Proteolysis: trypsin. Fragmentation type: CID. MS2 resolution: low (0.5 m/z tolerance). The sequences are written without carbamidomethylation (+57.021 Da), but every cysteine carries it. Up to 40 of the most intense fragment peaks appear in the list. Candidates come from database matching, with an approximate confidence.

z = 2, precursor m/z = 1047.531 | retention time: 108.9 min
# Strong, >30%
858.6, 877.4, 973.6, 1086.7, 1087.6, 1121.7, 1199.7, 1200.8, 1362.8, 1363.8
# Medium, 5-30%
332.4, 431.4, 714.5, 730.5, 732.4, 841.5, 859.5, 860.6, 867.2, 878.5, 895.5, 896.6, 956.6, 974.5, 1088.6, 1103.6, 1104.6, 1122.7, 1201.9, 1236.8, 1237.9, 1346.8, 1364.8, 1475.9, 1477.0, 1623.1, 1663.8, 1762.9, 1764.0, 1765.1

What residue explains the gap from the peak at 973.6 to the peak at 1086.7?
A difference of 113.1 is observed; it matches leucine or isoleucine (L/I), residue mass 113.1.

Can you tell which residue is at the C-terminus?
The residue is lysine (K).

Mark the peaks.
332.4,y3
431.4,y4
730.5,y7
858.6,y8
973.6,y9
1086.7,y10
1199.7,y11
1362.8,y12
1475.9,y13
1623.1,y14
732.4,b6
895.5,b7
1121.7,b9
1236.8,b10
1364.8,b11
1663.8,b14
1762.9,b15
841.5,y8-NH3
956.6,y9-NH3
867.2,y15-H2O++
714.5,b6-H2O
877.4,b7-H2O
1103.6,b9-H2O
1346.8,b11-H2O
859.5,y8 isotope
896.6,b7 isotope
974.5,y9 isotope
1087.6,y10 isotope
1104.6,b9-H2O isotope
1122.7,b9 isotope
1200.8,y11 isotope
1237.9,b10 isotope
1363.8,y12 isotope
1477.0,y13 isotope
1764.0,b15 isotope

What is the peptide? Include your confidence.
1) LTEQM[Oxidation]IYLLDQNNAVANK [99%]